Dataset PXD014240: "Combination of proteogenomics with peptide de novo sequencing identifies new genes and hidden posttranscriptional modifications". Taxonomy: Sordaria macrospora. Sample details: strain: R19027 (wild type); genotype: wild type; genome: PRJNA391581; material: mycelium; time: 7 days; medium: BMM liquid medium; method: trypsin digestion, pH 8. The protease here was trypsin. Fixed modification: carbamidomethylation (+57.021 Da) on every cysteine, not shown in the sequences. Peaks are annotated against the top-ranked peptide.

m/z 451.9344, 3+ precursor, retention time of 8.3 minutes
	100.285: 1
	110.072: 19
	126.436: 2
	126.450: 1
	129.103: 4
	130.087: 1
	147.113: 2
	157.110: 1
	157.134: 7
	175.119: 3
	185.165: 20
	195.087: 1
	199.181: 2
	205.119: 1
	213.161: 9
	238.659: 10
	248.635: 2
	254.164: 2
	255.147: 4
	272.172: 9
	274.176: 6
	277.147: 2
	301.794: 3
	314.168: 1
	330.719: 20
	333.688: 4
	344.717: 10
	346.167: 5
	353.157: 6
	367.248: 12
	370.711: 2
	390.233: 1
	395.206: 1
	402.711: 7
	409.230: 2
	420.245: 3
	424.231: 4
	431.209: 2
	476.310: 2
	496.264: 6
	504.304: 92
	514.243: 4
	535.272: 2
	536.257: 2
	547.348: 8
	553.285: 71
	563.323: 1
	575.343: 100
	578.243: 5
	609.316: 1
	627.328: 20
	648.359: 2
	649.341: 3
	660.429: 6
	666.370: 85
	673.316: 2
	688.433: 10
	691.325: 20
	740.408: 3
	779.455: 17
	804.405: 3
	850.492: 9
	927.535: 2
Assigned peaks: 175.119 -> y1, 272.172 -> y2, 409.230 -> y3, 205.119 -> y3++, 496.264 -> y4, 248.635 -> y4++, 553.285 -> y5, 277.147 -> y5++, 666.370 -> y6, 333.688 -> y6++, 779.455 -> y7, 390.233 -> y7++, 850.492 -> y8, 254.164 -> b2, 367.248 -> b3, 504.304 -> b4, 575.343 -> b5, 688.433 -> b6, 344.717 -> b6++, 157.110 -> y1-H2O, 255.147 -> y2-NH3, 535.272 -> y5-H2O, 536.257 -> y5-NH3, 648.359 -> y6-H2O, 649.341 -> y6-NH3, 476.310 -> a4, 547.348 -> a5, 660.429 -> a6, 395.206 -> int. LGSH, 110.072 -> immonium H
Best hit: RPLHAILGSHPR [0.99]
Modified residues: none | Calculated monoisotopic mass: 1352.7789 Da | Bonds covered: 10 of 11 | Species: Sordaria macrospora